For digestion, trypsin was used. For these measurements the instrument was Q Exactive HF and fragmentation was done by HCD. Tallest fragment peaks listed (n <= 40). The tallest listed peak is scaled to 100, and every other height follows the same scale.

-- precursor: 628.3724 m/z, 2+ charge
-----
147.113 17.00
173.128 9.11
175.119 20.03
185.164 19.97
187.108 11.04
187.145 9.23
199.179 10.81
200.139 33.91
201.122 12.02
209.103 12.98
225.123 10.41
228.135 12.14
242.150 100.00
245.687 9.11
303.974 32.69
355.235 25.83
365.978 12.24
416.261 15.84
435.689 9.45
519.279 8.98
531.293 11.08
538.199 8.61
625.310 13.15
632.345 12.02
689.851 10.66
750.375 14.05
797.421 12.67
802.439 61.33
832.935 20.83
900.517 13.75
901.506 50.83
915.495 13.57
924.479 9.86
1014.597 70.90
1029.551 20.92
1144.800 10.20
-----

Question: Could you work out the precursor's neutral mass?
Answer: Applying (m/z − 1.00728) × 2 yields 1254.730 Da.

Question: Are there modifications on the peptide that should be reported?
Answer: No, nothing to report.

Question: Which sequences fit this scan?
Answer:
1) IQIVGLTDLQR [firm, 99%]

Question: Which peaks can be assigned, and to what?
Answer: y1 (175.12), b2-17 (225.12), b2 (242.15), b3 (355.24), y3 (416.26), y4 (531.29), y5 (632.35), y7 (802.44), y8 (901.51), y9 (1014.60)

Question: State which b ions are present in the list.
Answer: b2 and b3.

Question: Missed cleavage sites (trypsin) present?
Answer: Zero.

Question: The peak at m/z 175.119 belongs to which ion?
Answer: mz=175.119; ion=y1; description=the last residue (R), charge 1+

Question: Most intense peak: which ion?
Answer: At m/z 242.150 the ion is b2, which denotes the first 2 residues (IQ), charge 1+.